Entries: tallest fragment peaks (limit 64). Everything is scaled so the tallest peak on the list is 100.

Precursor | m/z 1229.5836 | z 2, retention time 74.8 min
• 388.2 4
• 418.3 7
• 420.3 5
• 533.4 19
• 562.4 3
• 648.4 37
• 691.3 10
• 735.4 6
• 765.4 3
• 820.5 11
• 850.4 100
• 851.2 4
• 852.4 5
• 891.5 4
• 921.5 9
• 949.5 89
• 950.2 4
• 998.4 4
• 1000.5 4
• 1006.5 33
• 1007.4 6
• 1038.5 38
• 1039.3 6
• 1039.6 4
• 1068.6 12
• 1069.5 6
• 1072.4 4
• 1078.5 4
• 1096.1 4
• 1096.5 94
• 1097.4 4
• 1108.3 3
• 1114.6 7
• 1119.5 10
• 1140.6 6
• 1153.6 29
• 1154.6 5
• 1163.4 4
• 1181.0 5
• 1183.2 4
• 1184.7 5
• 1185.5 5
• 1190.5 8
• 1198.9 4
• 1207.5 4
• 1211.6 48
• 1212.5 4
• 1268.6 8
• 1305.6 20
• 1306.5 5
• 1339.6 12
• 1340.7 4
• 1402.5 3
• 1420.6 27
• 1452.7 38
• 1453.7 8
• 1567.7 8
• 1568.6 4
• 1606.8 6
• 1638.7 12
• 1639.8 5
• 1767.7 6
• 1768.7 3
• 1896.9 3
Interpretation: [TMTpro]-DAAEEADLADDSVSFTEGVGR (0.99)
Modified residues: a TMTpro tag on the N-terminus
Chemical formula: C96[13C]7H161N25[15N]2O42
Mass error: +2.4 ppm
Backbone bonds with an ion: 13 of 20
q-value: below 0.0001
Stretches of unproven order: S12-V13, F15-E17, G18-R21
Assignments:
388.2 → y4
765.4 → y7
852.4 → y8
1038.5 → y10
1153.6 → y11
1268.6 → y12
1339.6 → y13
1452.7 → y14
1567.7 → y15
1638.7 → y16
1767.7 → y17
1896.9 → y18
420.3 → b1
562.4 → b3
691.3 → b4
820.5 → b5
891.5 → b6
1006.5 → b7
1119.5 → b8
1190.5 → b9
1305.6 → b10
1420.6 → b11
1606.8 → b13
1007.4 → b7 isotope
1154.6 → y11 isotope
1306.5 → b10 isotope
1340.7 → y13 isotope
1453.7 → y14 isotope
1568.6 → y15 isotope
1639.8 → y16 isotope
1768.7 → y17 isotope

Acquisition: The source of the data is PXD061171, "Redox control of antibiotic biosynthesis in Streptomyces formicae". The sample under study is from Streptomyces formicae. Sample conditions: material: whole-cell biomass; medium: SFM agar; time: 5 days growth. Enzyme: trypsin. Acquired on Orbitrap Eclipse with CID. Expect fragment mass errors of up to 0.5 m/z.